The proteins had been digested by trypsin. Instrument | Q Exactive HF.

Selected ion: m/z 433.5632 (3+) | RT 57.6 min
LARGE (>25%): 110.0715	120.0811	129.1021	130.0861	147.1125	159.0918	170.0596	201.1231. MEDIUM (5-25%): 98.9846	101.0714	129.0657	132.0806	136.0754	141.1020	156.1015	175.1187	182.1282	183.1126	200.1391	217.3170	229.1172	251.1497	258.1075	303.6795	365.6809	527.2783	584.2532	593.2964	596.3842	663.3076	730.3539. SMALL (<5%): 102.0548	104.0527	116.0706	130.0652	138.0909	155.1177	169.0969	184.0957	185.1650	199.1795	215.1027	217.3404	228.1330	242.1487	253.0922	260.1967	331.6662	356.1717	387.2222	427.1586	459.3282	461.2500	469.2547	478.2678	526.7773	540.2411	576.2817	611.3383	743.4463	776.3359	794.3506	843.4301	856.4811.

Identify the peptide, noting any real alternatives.
DLQVLHDSMIK
Reliability: 99%
Other possibilities: n/a

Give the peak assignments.
| m/z | ion |
|---|---|
| 147.1125 | y1 |
| 260.1967 | y2 |
| 478.2678 | y4 |
| 593.2964 | y5 |
| 730.3539 | y6 |
| 365.6809 | y6(2+) |
| 843.4301 | y7 |
| 229.1172 | b2 |
| 129.1021 | y1-H2O |
| 130.0861 | y1-NH3 |
| 526.7773 | y9-H2O(2+) |
| 201.1231 | a2 |
| 101.0714 | imm. Q |
| 104.0527 | imm. M |
| 110.0715 | imm. H |

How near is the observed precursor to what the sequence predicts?
The mass error is -1.7 ppm, as the calculated m/z is 433.5640.